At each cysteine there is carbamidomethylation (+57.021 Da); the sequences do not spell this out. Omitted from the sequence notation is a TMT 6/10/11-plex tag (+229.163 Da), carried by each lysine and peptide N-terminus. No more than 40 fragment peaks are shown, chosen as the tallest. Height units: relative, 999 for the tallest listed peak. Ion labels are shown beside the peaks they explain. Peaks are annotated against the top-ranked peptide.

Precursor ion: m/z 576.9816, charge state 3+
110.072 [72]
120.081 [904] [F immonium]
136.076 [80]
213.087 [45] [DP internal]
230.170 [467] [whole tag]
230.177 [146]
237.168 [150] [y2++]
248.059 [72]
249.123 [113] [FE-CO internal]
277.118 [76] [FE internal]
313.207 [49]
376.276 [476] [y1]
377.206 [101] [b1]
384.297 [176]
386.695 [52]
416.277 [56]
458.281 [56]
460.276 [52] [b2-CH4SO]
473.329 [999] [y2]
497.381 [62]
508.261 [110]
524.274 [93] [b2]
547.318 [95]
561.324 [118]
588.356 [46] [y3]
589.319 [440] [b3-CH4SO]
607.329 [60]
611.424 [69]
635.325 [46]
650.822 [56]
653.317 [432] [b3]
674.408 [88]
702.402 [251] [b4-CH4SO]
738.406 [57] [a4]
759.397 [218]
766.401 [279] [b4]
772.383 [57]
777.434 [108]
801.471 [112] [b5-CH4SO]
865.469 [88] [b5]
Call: M(ox)FEIVFEDPK (confidence 99%)
Molecular formula: C75[13C]8H127N13[15N]2O22S; Precursor mass error: +1.1 ppm; Bonds covered: 8 of 9; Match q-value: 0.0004

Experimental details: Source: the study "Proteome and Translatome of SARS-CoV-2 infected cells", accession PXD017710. The sample derives from Homo sapiens. Experimental condition: run type: fraction series; material: cells; fraction: 5. enzyme=trypsin. Instrument: Q Exactive HF; fragmentation: HCD.